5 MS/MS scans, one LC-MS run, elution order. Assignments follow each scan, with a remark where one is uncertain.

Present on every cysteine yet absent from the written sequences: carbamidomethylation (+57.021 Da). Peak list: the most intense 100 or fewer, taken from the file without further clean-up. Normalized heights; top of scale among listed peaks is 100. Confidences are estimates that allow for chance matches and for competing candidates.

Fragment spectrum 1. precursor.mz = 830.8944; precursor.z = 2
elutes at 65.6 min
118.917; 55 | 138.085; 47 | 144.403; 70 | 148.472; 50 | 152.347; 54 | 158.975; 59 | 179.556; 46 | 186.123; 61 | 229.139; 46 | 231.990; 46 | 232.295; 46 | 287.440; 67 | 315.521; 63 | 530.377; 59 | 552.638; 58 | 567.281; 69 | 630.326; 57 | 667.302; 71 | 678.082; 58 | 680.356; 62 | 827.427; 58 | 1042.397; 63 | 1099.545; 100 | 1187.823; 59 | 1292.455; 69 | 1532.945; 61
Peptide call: GGSTGTTGSQFLEQYK 0.90
Mods: none | Formula: C71H109N19O27 | Theoretical neutral mass: 1659.7740 Da | Precursor error: +0.1 ppm | Matched intensity: 19% | Backbone bonds with an ion: 4 of 15 | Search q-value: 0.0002 | Protein match: Ubiquitin associated protein 2-like (UBAP2L, A0A671VQJ6) | Position in protein: 377-392
Ions assigned:
567.281 → y4
680.356 → y5
827.427 → y6
1099.545 → y9

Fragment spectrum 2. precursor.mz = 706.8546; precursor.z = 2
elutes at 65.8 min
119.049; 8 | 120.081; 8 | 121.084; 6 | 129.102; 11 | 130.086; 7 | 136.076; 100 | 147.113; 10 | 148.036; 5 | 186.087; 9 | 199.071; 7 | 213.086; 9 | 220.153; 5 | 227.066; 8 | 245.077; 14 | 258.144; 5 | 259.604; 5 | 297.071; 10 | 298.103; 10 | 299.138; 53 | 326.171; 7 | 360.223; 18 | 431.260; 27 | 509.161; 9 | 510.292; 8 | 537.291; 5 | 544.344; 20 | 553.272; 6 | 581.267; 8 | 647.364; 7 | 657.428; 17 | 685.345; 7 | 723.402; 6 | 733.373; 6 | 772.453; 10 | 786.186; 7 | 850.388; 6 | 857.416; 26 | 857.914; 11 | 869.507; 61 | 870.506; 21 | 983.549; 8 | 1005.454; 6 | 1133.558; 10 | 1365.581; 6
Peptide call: EDANNPDILANVK 0.99
Mods: none | Formula: C59H97N17O23 | Theoretical neutral mass: 1411.6943 Da | Precursor error: +0.2 ppm | Matched intensity: 42% | Backbone bonds with an ion: 9 of 12 | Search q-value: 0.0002 | Protein match: RRM domain-containing protein (A0A671Y6Y4) | Position in protein: 85-97
Ions assigned:
147.113 → y1
360.223 → y3
431.260 → y4
544.344 → y5
657.428 → y6
772.453 → y7
869.507 → y8
983.549 → y9
245.077 → b2
129.102 → y1-H2O
130.086 → y1-NH3
227.066 → b2-H2O
298.103 → b3-H2O
326.171 → int. PDI
510.292 → int. PDILA
870.506 → y8 13C

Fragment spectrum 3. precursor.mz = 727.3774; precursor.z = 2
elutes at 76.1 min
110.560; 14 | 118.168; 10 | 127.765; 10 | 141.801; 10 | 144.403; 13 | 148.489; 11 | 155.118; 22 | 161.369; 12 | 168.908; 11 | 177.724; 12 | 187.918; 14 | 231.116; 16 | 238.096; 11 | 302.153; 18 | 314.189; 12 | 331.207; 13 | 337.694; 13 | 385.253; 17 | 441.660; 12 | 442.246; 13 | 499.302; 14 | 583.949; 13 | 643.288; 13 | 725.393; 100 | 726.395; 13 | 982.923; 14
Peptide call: VMAAENIPENPLR 0.90
Mods: none | Formula: C62H104N18O20S | Theoretical neutral mass: 1452.7395 Da | Precursor error: +0.5 ppm | Matched intensity: 41% | Backbone bonds with an ion: 5 of 12 | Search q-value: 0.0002 | Protein match: Signal transducer and activator of transcription (STAT1, A0A671XHP9) | Position in protein: 649-661
Ions assigned:
385.253 → y3
499.302 → y4
725.393 → y6
231.116 → b2
302.153 → b3
726.395 → y6 13C

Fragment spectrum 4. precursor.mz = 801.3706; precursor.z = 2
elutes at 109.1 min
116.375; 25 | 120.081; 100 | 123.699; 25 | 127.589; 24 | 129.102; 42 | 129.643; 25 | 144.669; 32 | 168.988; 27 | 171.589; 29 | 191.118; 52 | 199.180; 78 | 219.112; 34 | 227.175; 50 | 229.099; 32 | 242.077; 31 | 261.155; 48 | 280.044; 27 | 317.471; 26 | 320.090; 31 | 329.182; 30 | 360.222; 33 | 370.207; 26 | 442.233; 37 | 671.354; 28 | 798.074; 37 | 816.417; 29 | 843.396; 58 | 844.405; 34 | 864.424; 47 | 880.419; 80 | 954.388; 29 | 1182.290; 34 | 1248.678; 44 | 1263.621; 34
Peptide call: AFDSGM[+15.9949]LPMEFVNK 0.65; else AFDSGMLPM[+15.9949]EFVNK 0.25
These differ only in where the modification sits.
Protein match: ATP-citrate synthase (ACLY, A0A671Y249) | Position in protein: 970-983
Ions assigned (best match):
261.155 → y2
360.222 → y3
864.424 → y7
219.112 → b2
129.102 → y1-H2O
191.118 → a2
120.081 → F immonium

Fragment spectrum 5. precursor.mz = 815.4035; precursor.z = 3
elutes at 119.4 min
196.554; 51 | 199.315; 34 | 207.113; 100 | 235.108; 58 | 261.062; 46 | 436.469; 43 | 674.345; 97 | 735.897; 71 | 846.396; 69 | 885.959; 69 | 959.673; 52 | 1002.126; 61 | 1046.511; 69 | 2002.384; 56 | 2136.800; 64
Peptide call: YAEYFLRPMVQSLGDSSPEVR 0.90
Mods: none | Formula: C109H166N28O34S | Theoretical neutral mass: 2443.1842 Da | Precursor error: +1.8 ppm | Matched intensity: 49% | Backbone bonds with an ion: 5 of 20 | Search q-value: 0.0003 | Protein match: Karyopherin (importin) beta 3 (IPO5, A0A671UIE3) | Position in protein: 904-924
Ions assigned:
674.345 → y6
846.396 → y8
1046.511 → y10
885.959 → y16²⁺
235.108 → b2
207.113 → a2

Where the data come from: The sample derives from Sparus aurata. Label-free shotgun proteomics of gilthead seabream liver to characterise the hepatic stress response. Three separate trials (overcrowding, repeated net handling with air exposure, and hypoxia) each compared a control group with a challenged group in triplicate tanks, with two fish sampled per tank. enzyme=trypsin. Data were collected on Q Exactive.